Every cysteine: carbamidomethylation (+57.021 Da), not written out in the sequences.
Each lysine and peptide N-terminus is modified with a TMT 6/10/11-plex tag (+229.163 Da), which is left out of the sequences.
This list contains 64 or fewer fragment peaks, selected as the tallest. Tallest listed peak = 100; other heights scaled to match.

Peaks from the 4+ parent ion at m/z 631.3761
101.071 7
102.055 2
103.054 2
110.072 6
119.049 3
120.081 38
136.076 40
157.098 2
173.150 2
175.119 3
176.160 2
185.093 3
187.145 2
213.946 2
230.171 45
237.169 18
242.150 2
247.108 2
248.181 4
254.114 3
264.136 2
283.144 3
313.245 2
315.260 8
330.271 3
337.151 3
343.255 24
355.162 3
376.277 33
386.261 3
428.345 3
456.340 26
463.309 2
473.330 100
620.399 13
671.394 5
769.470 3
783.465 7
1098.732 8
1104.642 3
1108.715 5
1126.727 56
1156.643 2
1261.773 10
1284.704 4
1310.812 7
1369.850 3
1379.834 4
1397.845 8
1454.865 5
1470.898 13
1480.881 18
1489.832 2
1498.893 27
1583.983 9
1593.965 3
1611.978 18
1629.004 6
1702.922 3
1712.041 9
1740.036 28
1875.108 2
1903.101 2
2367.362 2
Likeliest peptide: IIPSEKPSSTLQYFPK
Est. probability: 99%
Mods: only the fixed ones; Chemical formula: C110[13C]12H195N22[15N]3O31; Explained intensity: 87%; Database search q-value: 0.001; Protein: B-cell CLL/lymphoma 9-like protein (BCL9L, Q86UU0); Position in protein: 1329-1344; Organism: Homo sapiens; Observed mass: 2521.475 Da
Peak assignments:
101.071 7 imm(Q)
102.055 2 imm(E)
103.054 2 unknown
110.072 6 unknown
119.049 3 unknown
120.081 38 imm(F)
136.076 40 imm(Y)
157.098 2 internal-PS-CO
173.150 2 unknown
175.119 3 unknown
176.160 2 unknown
185.093 3 internal-PS
187.145 2 unknown
213.946 2 unknown
230.171 45 cleaved tag
237.169 18 y2^2
242.150 2 internal-LQ
247.108 2 unknown
248.181 4 unknown
254.114 3 unknown
264.136 2 unknown
283.144 3 unknown
313.245 2 unknown
315.260 8 a1
330.271 3 unknown
337.151 3 unknown
343.255 24 b1
355.162 3 unknown
376.277 33 y1
386.261 3 unknown
428.345 3 a2
456.340 26 b2
463.309 2 unknown
473.330 100 y2
620.399 13 y3
671.394 5 internal-PSEK
769.470 3 b5
783.465 7 y4
1098.732 8 a6
1104.642 3 unknown
1108.715 5 b6-H2O
1126.727 56 b6
1156.643 2 unknown
1261.773 10 unknown
1284.704 4 unknown
1310.812 7 b8
1369.850 3 a9
1379.834 4 b9-H2O
1397.845 8 b9
1454.865 5 unknown
1470.898 13 a10
1480.881 18 b10-H2O
1489.832 2 unknown
1498.893 27 b10
1583.983 9 a11
1593.965 3 b11-H2O
1611.978 18 b11
1629.004 6 unknown
1702.922 3 unknown
1712.041 9 a12
1740.036 28 b12
1875.108 2 a13
1903.101 2 b13
2367.362 2 unknown

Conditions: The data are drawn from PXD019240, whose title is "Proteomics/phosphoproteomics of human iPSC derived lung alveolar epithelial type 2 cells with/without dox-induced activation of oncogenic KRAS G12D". Sample from Homo sapiens. Experimental condition: strain: iPSC line with NKX2-1 GFP and SFTPC tdTomato reporters; material: iPSC-derived alveolar epithelial type 2 cells; genotype: doxycycline-inducible KRAS G12D in AAVS1; extract: whole proteome; tmt mix: doxycycline vs vehicle. The protein sample was treated with trypsin for digestion. Data acquired on Q Exactive HF-X. Note that fragments of known charge are reported as if singly charged.